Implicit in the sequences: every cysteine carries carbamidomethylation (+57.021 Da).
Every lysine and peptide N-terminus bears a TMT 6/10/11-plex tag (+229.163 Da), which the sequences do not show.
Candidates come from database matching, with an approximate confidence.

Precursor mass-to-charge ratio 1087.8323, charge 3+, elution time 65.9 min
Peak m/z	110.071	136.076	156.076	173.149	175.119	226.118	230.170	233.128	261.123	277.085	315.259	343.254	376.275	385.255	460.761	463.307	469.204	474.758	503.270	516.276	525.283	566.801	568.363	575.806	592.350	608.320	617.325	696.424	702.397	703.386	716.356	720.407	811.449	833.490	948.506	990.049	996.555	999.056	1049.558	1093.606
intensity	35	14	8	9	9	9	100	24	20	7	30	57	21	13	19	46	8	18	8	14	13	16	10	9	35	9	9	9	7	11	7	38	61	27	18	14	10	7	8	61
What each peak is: 376.28 -> y1; 463.31 -> y2; 592.35 -> y3; 720.41 -> y4; 833.49 -> y5; 996.56 -> y6; 1093.61 -> y7; 343.25 -> b1; 568.36 -> b3; 696.42 -> b4; 811.45 -> b5; 948.51 -> b6; 474.76 -> b6^2; 1049.56 -> b7; 525.28 -> b7^2; 702.40 -> y4-H2O; 703.39 -> y4-NH3; 516.28 -> b7-H2O^2; 566.80 -> b8-H3PO4^2; 617.33 -> b9-H3PO4^2; 315.26 -> a1; 226.12 -> int(PQ); 233.13 -> int(PY-CO); 261.12 -> int(PY); 277.09 -> int(EM(+15.99)); 469.20 -> int(PQQD); 110.07 -> immonium H; 136.08 -> immonium Y; 230.17 -> cleaved tag
Putative peptide: LPQQDHTT(+79.97)TTDSEM(+15.99)EEPYLQESK
Confidence: tentative, 50%
Not ruled out: LPQQDHTTT(+79.97)TDSEM(+15.99)EEPYLQESK (speculative, 30%); LPQQDHTTTTDS(+79.97)EM(+15.99)EEPYLQESK (speculative, 5%); LPQQDHTTTT(+79.97)DSEM(+15.99)EEPYLQESK (speculative, 5%)
Neutral mass: 3260.475 Da

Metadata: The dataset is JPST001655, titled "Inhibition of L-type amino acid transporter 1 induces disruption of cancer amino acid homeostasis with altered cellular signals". In terms of species, the sample is from Homo sapiens. Recorded for this sample: material: biliary tract cancer cells; strain: KKU-100; time: 15 min; extract: Fe(III)-IMAC phosphopeptide enrichment. The digestion used trypsin. For these measurements the instrument was Q Exactive.